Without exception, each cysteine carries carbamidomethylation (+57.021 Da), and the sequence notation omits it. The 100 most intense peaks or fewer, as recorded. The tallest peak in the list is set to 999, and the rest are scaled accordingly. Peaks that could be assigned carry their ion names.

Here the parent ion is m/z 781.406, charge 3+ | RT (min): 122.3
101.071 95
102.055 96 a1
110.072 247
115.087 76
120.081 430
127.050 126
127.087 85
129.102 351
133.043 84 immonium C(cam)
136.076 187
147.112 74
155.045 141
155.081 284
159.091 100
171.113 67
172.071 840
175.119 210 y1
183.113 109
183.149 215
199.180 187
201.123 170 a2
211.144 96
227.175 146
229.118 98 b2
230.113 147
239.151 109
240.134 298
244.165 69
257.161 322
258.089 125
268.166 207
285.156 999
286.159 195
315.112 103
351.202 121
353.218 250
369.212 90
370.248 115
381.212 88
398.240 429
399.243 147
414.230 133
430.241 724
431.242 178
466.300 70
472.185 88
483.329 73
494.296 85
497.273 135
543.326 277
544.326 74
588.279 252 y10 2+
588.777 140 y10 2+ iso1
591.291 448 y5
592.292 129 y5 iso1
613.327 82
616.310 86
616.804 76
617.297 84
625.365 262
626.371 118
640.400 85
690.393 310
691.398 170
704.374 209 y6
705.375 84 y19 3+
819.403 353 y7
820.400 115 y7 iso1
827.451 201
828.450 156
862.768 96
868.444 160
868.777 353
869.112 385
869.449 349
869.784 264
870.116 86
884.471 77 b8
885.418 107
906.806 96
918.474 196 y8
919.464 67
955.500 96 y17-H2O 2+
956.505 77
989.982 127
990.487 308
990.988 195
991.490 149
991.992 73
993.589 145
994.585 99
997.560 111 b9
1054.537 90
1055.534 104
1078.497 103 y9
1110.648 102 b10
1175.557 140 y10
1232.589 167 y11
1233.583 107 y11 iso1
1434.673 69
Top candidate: EVEGLKDLLLGPCVDLPMTSR
P(correct): 99%
Molecular formula: C101H172N26O33S2
Share of listed intensity explained: 19%
Backbone bonds with an ion: 11 of 20
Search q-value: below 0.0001
Neutral mass: 2341.196 Da

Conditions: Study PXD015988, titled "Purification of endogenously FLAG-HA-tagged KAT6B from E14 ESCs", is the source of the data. This one is from Mus musculus. Sample details: strain: E14 embryonic stem cells; material: nuclear extract; genotype: endogenous N-terminal FLAG-HA-tagged Kat6b; treatment: FLAG affinity purification, bait KAT6B; extract: anti-FLAG pull-down eluate, in-gel trypsin digest. The peptides come from proteins digested with trypsin. Acquired on Orbitrap Fusion Lumos with HCD.